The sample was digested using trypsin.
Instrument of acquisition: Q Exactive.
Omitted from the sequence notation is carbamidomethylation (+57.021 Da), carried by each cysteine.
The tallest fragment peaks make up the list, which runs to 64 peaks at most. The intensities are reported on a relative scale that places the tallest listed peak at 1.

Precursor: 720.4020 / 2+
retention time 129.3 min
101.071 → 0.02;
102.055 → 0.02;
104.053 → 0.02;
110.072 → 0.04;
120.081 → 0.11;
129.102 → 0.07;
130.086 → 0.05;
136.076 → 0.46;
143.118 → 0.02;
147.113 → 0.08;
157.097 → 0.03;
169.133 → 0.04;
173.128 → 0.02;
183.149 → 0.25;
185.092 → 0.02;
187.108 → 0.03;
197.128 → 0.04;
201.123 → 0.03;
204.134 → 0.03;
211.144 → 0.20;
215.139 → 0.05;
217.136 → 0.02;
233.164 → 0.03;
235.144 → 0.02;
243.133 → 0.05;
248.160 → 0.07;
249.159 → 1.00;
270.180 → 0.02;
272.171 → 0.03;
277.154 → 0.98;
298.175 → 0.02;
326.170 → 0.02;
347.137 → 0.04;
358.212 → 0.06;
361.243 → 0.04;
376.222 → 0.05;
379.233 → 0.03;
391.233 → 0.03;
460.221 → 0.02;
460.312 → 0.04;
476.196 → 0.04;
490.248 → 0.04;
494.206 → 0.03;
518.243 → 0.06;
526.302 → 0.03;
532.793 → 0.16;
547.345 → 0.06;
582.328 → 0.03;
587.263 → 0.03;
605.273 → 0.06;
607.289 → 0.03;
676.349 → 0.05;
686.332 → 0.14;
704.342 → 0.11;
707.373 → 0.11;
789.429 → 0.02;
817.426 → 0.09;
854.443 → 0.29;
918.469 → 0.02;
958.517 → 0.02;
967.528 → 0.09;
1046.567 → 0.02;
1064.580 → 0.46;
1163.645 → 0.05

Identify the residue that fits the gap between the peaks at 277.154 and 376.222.
The step is 99.068; valine (V) has residue mass 99.068 and matches it.

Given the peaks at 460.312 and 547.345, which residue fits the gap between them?
It works out to 87.033, which fits serine (S) (residue mass 87.032).

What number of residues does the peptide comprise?
The peptide is 12 residues long.

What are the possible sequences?
LYVPLFCSVITK
Chance of being right: 0.99

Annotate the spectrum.
y1: 147.11
y2: 248.16
y3: 361.24
y4: 460.31
y5: 547.35
y6: 707.37
y7: 854.44
y8: 967.53
y9: 1064.58
y9++: 532.79
y10: 1163.65
y10++: 582.33
b2: 277.15
b3: 376.22
y1-H2O: 129.10
y1-NH3: 130.09
y9-H2O: 1046.57
b3-H2O: 358.21
a2: 249.16
int(VP-CO): 169.13
int(PL-CO): 183.15
int(SV): 187.11
int(VP): 197.13
int(PL): 211.14
int(IT): 215.14
int(CSV): 347.14
int(CSVI): 460.22
int(FCSV): 494.21
int(PLFC): 518.24
int(PLFCS): 605.27
int(PLFCSV): 704.34
Imm-F: 120.08
Imm-Y: 136.08

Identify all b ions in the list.
b2 and b3.

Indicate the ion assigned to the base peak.
The signal at m/z 249.159 is annotated a2: the first 2 residues (LY), charge 1+, minus CO.

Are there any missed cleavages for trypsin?
Zero.